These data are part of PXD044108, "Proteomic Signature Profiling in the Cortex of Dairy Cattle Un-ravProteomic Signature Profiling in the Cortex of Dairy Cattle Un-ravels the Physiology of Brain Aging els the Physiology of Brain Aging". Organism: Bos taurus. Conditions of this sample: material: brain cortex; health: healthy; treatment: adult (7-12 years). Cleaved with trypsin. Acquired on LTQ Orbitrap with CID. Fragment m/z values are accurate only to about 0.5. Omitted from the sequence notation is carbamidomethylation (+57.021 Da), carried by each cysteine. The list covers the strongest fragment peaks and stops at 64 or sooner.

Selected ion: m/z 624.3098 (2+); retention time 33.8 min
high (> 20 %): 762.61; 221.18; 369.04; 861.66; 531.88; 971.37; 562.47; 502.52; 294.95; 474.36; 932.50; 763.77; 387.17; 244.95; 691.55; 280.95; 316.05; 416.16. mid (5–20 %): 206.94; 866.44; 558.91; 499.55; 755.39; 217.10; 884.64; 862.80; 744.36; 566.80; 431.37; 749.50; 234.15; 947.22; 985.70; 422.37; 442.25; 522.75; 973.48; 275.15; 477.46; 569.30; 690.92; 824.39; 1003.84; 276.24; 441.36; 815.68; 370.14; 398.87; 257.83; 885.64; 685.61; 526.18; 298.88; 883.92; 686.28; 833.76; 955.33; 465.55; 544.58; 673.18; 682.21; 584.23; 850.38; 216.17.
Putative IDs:
1. DEAAVAEGTEKK - 99%
Formula: C51H86N14O22
Calculated mass: 1246.6041 Da
Error: +0.8 ppm
Explained intensity: 35%
Cleavages seen: 7 of 11
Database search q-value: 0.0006
Source protein: Neuromodulin (GAP43, P06836)
Protein positions: 70-81
Neutral mass: 1246.605 Da
Peak assignments:
217.10 → a2
275.15 → y2
316.05 → b3
387.17 → b4
431.37 → y8 2+
502.52 → y10 2+
562.47 → y5
673.18 → y6-H2O
686.28 → b7
691.55 → y6
762.61 → y7
763.77 → y7 isotope
861.66 → y8
862.80 → y8 isotope
932.50 → y9
973.48 → b10